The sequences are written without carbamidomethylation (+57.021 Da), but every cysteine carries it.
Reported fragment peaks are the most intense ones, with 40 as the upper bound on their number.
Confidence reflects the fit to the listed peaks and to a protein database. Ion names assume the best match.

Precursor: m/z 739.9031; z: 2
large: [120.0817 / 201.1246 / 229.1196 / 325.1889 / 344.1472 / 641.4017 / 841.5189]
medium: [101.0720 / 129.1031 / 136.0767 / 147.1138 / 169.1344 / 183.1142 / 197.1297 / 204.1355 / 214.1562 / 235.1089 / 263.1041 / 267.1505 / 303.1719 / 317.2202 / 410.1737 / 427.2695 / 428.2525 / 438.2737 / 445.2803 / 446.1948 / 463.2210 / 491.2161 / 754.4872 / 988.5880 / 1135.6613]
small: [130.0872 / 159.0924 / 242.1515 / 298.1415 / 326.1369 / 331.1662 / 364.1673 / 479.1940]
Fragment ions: 101.0720 -> imm(Q); 120.0817 -> imm(F); 129.1031 -> y1-H2O; 130.0872 -> y1-NH3; 147.1138 -> y1; 169.1344 -> int. PV-CO; 197.1297 -> int. PV; 201.1246 -> a2; 204.1355 -> y2; 214.1562 -> int. QL-CO; 229.1196 -> b2; 235.1089 -> int. FS; 242.1515 -> int. QL; 263.1041 -> int. DF; 317.2202 -> y3; 325.1889 -> int. PVQ; 326.1369 -> b3-H2O; 344.1472 -> b3; 410.1737 -> int. DFF; 427.2695 -> y4-H2O; 428.2525 -> y4-NH3; 438.2737 -> int. LPVQ; 445.2803 -> y4; 463.2210 -> a4; 491.2161 -> b4; 641.4017 -> y6; 754.4872 -> y7; 841.5189 -> y8; 988.5880 -> y9; 1135.6613 -> y10
Possible peptides: {"DLDFFSLPVQLGK": "firm, 99%"}
Modified residues: none
Explained intensity: 92%
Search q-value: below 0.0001
Source protein: Malate dehydrogenase, cytoplasmic (MDH1, P83778)
Species: Candida albicans

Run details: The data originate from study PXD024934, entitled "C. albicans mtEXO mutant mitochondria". The specimen is from Candida albicans. Proteins were cut into peptides with trypsin. MS instrument: LTQ Orbitrap Elite | fragmentation: HCD.